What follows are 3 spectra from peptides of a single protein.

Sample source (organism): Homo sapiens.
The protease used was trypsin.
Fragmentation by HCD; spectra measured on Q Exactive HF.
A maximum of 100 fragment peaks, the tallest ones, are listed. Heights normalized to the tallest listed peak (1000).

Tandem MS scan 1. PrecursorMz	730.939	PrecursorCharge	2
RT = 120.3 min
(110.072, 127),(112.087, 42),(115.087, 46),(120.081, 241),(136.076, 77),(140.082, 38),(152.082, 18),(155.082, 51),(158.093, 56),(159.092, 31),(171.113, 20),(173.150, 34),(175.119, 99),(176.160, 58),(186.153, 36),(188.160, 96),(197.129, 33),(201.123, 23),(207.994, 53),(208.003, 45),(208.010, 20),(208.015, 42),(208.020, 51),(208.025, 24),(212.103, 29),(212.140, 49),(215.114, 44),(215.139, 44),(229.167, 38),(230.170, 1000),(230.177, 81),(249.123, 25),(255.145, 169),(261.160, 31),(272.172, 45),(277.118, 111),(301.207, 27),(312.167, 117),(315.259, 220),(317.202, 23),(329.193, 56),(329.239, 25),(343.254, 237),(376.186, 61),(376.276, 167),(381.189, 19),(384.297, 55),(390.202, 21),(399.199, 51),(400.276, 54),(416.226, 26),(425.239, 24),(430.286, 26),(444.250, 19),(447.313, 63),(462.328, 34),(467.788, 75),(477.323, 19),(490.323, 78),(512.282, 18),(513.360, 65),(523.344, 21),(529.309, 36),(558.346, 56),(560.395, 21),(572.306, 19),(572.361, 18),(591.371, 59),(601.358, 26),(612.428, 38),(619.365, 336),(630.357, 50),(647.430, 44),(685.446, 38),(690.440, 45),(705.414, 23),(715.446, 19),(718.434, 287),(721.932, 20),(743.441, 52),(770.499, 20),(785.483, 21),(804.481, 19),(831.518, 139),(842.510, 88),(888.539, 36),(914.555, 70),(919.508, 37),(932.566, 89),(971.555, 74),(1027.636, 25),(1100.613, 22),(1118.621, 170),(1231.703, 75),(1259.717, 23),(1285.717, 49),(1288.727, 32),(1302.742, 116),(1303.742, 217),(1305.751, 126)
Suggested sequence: [TMT6plex]-LFEVITLSGPR (0.99)
Assignments:
| m/z | ion |
|---|---|
| 175.119 | y1 |
| 272.172 | y2 |
| 329.193 | y3 |
| 416.226 | y4 |
| 529.309 | y5 |
| 630.357 | y6 |
| 743.441 | y7 |
| 842.510 | y8 |
| 971.555 | y9 |
| 1118.621 | y10 |
| 343.254 | b1 |
| 490.323 | b2 |
| 619.365 | b3 |
| 718.434 | b4 |
| 831.518 | b5 |
| 932.566 | b6 |
| 158.093 | y1-NH3 |
| 255.145 | y2-NH3 |
| 312.167 | y3-NH3 |
| 399.199 | y4-NH3 |
| 512.282 | y5-NH3 |
| 1100.613 | y10-H2O |
| 601.358 | b3-H2O |
| 914.555 | b6-H2O |
| 1027.636 | b7-H2O |
| 315.259 | a1 |
| 462.328 | a2 |
| 591.371 | a3 |
| 690.440 | a4 |
| 721.932 | p-H2O 2+ |
| 155.082 | internal GP |
| 197.129 | internal IT-H2O |
| 201.123 | internal LS |
| 215.139 | internal IT |
| 249.123 | internal FE-CO |
| 277.118 | internal FE |
| 376.186 | internal FEV |
| 112.087 | imm. R-NH3 |
| 120.081 | imm. F |
| 230.170 | cleaved tag |

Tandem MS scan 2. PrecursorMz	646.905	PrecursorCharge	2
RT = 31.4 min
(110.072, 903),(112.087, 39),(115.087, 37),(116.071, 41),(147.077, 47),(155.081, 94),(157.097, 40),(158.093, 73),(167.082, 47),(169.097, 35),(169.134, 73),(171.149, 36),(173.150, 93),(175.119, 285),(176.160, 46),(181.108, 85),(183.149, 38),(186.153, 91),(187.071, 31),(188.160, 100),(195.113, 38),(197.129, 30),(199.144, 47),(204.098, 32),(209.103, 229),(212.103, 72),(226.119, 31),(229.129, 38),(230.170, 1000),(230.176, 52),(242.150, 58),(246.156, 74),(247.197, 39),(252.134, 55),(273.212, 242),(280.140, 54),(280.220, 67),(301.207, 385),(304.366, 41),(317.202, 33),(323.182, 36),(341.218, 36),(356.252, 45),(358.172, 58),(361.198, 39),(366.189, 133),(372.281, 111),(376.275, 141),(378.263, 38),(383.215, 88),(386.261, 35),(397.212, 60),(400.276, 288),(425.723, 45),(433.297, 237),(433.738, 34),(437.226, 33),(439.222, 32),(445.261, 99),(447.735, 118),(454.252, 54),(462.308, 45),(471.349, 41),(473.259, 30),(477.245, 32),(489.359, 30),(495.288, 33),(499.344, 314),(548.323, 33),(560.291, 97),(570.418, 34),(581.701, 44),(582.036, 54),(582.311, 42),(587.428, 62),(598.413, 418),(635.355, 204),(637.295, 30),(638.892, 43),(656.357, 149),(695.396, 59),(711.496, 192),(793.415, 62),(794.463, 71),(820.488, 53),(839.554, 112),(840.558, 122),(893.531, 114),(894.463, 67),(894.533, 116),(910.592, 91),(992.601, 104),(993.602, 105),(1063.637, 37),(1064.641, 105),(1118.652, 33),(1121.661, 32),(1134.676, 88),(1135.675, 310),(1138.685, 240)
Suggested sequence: [TMT6plex]-AVVVIQAHAR (0.99)
Assignments:
| m/z | ion |
|---|---|
| 175.119 | y1 |
| 246.156 | y2 |
| 383.215 | y3 |
| 454.252 | y4 |
| 582.311 | y5 |
| 695.396 | y6 |
| 794.463 | y7 |
| 893.531 | y8 |
| 992.601 | y9 |
| 301.207 | b1 |
| 400.276 | b2 |
| 499.344 | b3 |
| 598.413 | b4 |
| 711.496 | b5 |
| 839.554 | b6 |
| 910.592 | b7 |
| 158.093 | y1-NH3 |
| 229.129 | y2-NH3 |
| 366.189 | y3-NH3 |
| 437.226 | y4-NH3 |
| 273.212 | a1 |
| 372.281 | a2 |
| 471.349 | a3 |
| 570.418 | a4 |
| 171.149 | internal VV-CO |
| 181.108 | internal AH-CO |
| 199.144 | internal VV |
| 209.103 | internal AH |
| 242.150 | internal IQ |
| 280.140 | internal AHA |
| 341.218 | internal VIQ |
| 110.072 | imm. H |
| 112.087 | imm. R-NH3 |
| 230.170 | cleaved tag |
| 894.533 | y8 iso1 |
| 993.602 | y9 iso1 |

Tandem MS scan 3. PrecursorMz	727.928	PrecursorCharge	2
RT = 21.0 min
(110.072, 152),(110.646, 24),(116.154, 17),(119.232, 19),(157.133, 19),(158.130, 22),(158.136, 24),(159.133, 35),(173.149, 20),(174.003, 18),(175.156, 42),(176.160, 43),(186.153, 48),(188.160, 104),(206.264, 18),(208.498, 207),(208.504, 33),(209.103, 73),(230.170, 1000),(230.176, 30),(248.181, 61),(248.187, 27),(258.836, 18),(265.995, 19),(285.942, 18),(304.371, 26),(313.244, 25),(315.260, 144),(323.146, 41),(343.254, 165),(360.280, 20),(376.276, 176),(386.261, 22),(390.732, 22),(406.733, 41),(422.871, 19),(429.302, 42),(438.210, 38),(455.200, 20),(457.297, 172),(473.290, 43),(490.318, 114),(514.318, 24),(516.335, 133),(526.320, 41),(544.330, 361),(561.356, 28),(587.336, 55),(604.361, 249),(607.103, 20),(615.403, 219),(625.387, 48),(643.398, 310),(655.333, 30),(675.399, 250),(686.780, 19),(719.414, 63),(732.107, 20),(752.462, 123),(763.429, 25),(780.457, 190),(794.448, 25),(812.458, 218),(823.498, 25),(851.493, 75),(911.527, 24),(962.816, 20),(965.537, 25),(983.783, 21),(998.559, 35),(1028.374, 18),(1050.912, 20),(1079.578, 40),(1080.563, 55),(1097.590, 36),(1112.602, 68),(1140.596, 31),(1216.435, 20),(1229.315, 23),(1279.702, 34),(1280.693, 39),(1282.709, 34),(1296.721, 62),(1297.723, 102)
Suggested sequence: [TMT6plex]-LNSVHANNK[TMT6plex] (0.99)
Assignments:
| m/z | ion |
|---|---|
| 376.276 | y1 |
| 490.318 | y2 |
| 604.361 | y3 |
| 675.399 | y4 |
| 812.458 | y5 |
| 406.733 | y5 2+ |
| 911.527 | y6 |
| 998.559 | y7 |
| 1112.602 | y8 |
| 343.254 | b1 |
| 457.297 | b2 |
| 544.330 | b3 |
| 643.398 | b4 |
| 780.457 | b5 |
| 390.732 | b5 2+ |
| 851.493 | b6 |
| 965.537 | b7 |
| 1079.578 | b8 |
| 473.290 | y2-NH3 |
| 587.336 | y3-NH3 |
| 526.320 | b3-H2O |
| 625.387 | b4-H2O |
| 763.429 | b5-NH3 |
| 315.260 | a1 |
| 429.302 | a2 |
| 516.335 | a3 |
| 615.403 | a4 |
| 752.462 | a5 |
| 823.498 | a6 |
| 719.414 | p-NH3 2+ |
| 209.103 | internal HA |
| 323.146 | internal HAN |
| 438.210 | internal NSVH |
| 110.072 | imm. H |
| 230.170 | cleaved tag |

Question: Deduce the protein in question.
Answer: Unconventional myosin-VIIb (MYO7B, Q6PIF6).